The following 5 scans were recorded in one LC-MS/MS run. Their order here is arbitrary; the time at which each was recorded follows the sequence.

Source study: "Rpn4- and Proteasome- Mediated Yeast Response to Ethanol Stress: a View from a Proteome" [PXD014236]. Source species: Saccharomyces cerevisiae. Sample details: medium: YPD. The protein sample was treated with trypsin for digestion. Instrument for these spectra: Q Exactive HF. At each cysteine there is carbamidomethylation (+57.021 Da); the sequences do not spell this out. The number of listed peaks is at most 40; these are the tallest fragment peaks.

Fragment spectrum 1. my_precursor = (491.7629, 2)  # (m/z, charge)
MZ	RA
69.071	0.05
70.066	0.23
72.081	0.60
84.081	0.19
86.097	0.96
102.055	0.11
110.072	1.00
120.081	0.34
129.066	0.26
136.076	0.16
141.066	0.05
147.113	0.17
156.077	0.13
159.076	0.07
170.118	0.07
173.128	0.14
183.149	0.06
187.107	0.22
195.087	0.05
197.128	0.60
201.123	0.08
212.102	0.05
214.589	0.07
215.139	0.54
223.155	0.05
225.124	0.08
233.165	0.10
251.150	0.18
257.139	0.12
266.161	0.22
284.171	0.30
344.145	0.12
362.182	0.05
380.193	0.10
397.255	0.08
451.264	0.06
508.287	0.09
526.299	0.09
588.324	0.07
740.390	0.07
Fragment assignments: 147.113 y1; 284.171 y2; 397.255 y3; 526.299 y4; 740.390 y6; 266.161 y2-H2O; 508.287 y4-H2O; 225.124 b2-H2O; 102.055 a1; 215.139 a2; 223.155 internal LH-CO; 251.150 internal LH; 344.145 internal DVE; 362.182 internal ELH-H2O; 380.193 internal ELH; 72.081 Imm-V; 84.081 Imm-K-NH3; 86.097 Imm-L/I; 110.072 Imm-H
Sequences that fit:
1. EIDVELHK (99%)
Retention time: 36.6 min

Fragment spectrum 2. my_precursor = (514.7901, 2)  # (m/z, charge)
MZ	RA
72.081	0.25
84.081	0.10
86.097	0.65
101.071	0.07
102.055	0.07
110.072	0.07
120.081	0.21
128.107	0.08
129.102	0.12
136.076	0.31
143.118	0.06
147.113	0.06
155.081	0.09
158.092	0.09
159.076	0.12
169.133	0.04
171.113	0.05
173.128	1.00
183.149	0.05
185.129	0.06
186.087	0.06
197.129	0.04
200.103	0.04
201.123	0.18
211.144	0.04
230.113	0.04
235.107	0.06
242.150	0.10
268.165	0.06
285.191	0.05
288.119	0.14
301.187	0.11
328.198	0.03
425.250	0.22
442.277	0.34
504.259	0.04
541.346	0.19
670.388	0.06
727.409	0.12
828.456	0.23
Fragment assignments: 442.277 y4; 541.346 y5; 670.388 y6; 727.409 y7; 828.456 y8; 201.123 b2; 158.092 y1-NH3; 328.198 y3-NH3; 425.250 y4-NH3; 173.128 a2; 143.118 internal GI-CO; 155.081 internal PG; 159.076 internal TG; 169.133 internal VP-CO; 171.113 internal GI; 197.129 internal VP; 268.165 internal PGI; 288.119 internal TGE; 72.081 Imm-V; 86.097 Imm-L/I; 102.055 Imm-E
Sequences that fit:
1. SITGEVPGIR (99%)
Retention time: 50.0 min

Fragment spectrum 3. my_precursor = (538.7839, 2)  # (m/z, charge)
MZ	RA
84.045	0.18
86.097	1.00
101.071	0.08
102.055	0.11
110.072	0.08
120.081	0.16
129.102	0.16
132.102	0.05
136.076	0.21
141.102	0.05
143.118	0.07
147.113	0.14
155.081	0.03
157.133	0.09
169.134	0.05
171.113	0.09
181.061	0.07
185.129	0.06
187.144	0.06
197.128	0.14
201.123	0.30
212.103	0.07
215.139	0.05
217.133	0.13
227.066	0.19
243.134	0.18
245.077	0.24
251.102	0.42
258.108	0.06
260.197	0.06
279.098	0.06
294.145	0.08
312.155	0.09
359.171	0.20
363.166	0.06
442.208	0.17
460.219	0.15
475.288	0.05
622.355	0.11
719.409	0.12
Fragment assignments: 147.113 y1; 260.197 y2; 475.288 y4; 622.355 y5; 719.409 y6; 245.077 b2; 129.102 y1-H2O; 227.066 b2-H2O; 102.055 a1; 359.171 internal PFN; 363.166 internal FNT; 460.219 internal PFNT; 84.045 Imm-E-H2O; 86.097 Imm-L/I; 120.081 Imm-F
Sequences that fit:
1. EDIPFNTIK (99%)
Retention time: 59.8 min

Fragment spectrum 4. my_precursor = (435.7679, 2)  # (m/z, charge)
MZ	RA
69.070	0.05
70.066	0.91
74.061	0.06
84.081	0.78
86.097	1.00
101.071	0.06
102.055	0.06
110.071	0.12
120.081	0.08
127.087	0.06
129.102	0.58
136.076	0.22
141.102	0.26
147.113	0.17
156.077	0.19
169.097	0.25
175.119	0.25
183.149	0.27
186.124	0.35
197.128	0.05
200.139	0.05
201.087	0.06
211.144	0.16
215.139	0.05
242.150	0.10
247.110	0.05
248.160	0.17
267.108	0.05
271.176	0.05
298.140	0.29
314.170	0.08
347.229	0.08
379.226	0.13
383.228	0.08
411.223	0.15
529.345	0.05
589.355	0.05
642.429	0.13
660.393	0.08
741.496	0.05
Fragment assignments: 147.113 y1; 248.160 y2; 347.229 y3; 589.355 y5; 660.393 y6; 379.226 y7++; 211.144 b2; 411.223 b4; 129.102 y1-H2O; 183.149 a2; 383.228 a4; 141.102 internal PA-CO; 169.097 internal PA; 201.087 internal AE; 298.140 internal PAE; 314.170 internal AEI; 70.066 Imm-P; 74.061 Imm-T; 84.081 Imm-K-NH3; 86.097 Imm-L/I; 102.055 Imm-E
Sequences that fit:
1. IPAEIVTK (99%)
Retention time: 39.7 min

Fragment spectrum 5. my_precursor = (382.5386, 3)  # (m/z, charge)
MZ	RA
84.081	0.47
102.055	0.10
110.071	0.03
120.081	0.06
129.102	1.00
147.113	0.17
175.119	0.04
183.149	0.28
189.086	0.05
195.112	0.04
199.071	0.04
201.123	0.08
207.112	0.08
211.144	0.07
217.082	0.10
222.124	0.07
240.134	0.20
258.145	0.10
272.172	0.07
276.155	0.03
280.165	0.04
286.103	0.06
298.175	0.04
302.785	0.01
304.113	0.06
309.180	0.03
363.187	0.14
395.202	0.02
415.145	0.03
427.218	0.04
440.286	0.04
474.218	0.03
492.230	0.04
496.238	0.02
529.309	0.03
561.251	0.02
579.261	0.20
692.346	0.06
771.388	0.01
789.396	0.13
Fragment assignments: 147.113 y1; 276.155 y2; 363.187 y3; 492.230 y4; 579.261 y5; 692.346 y6; 789.396 y7; 395.202 y7++; 129.102 y1-H2O; 258.145 y2-H2O; 474.218 y4-H2O; 561.251 y5-H2O; 771.388 y7-H2O; 427.218 b8-NH3++; 201.123 a2; 280.165 internal PIS-H2O; 286.103 internal SES-H2O; 298.175 internal PIS; 304.113 internal SES; 84.081 Imm-K-NH3; 102.055 Imm-E
Sequences that fit:
1. VEKPISESEK (99%)
Retention time: 20.2 min